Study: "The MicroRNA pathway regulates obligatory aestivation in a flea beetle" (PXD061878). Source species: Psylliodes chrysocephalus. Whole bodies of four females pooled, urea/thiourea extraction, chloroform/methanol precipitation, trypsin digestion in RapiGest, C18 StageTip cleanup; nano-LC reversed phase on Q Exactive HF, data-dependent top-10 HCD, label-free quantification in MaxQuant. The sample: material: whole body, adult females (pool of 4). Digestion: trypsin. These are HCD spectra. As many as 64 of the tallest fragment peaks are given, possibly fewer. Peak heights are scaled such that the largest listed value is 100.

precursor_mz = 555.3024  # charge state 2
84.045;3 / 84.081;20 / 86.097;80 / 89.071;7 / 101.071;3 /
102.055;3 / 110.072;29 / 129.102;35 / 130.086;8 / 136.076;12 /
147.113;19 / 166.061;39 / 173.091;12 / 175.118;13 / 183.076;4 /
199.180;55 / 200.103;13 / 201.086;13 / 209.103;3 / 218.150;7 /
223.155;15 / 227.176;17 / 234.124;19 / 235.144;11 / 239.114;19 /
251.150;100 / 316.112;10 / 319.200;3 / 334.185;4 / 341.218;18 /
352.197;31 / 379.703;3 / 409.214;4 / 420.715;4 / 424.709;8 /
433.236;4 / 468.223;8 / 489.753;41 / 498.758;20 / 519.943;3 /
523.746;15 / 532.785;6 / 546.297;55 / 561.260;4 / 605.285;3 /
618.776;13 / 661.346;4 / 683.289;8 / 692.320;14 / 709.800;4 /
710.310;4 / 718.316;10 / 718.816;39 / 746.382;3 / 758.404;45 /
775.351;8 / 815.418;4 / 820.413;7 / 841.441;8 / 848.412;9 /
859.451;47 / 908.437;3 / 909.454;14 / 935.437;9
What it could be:
#1 IHTPDLGGTAK (very high)
Elemental formula: C48H80N14O16 | Precursor error: +2.3 ppm | Matched intensity: 58% | Cleavages seen: 8 of 10 | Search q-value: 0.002 | Source protein: Isopropylmalate dehydrogenase-like domain-containing protein (PSYICH_LOCUS4458, A0A9P0CR28) | Residues: 357-367 | Protein's organism: Psylliodes chrysocephalus
Assignments:
251.15,b2
86.10,L/I immonium
546.30,parent-H2O++
859.45,y9
758.40,y8
489.75,y10-H2O++
129.10,y1-H2O
352.20,b3
110.07,H immonium
84.08,K-NH3 immonium
498.76,y10++
147.11,y1
239.11,internal HT
223.16,a2
173.09,internal TA
841.44,y9-H2O
130.09,y1-NH3
218.15,y2
334.19,b3-H2O
433.24,y5
661.35,y7
379.70,y8++
319.20,y3